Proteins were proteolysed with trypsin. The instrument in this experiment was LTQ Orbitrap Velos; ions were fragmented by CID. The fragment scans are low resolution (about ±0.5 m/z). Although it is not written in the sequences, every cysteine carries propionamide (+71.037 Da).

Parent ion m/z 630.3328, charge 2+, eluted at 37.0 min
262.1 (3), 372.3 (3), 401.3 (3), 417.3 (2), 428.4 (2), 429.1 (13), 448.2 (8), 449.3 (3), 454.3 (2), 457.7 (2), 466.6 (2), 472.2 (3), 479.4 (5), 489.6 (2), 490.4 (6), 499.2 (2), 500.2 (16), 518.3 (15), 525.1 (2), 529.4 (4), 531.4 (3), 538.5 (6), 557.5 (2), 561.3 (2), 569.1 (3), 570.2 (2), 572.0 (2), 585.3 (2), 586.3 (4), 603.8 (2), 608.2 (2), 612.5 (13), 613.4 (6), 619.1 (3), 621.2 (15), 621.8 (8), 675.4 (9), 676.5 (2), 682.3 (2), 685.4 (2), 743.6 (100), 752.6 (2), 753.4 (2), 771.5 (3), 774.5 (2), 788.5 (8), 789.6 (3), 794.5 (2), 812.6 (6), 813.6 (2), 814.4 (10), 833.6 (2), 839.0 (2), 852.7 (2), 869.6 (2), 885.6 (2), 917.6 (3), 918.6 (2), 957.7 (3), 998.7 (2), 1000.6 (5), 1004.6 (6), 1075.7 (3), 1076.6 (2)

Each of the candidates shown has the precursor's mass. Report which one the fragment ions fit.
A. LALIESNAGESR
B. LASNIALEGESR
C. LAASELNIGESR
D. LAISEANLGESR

C, that is, LAASELNIGESR.

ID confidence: 0.99
Interpreted peaks: 262.1 (y2); 448.2 (y4); 449.3 (y4 M+1); 472.2 (b5); 538.5 (y10^2+); 561.3 (y5); 621.2 (prec-H2O^2+); 675.4 (y6); 676.5 (y6 M+1); 682.3 (b7-NH3); 771.5 (y7-NH3); 788.5 (y7); 789.6 (y7 M+1); 812.6 (b8); 813.6 (b8 M+1); 917.6 (y8); 918.6 (y8 M+1); 1004.6 (y9); 1075.7 (y10); 1076.6 (y10 M+1)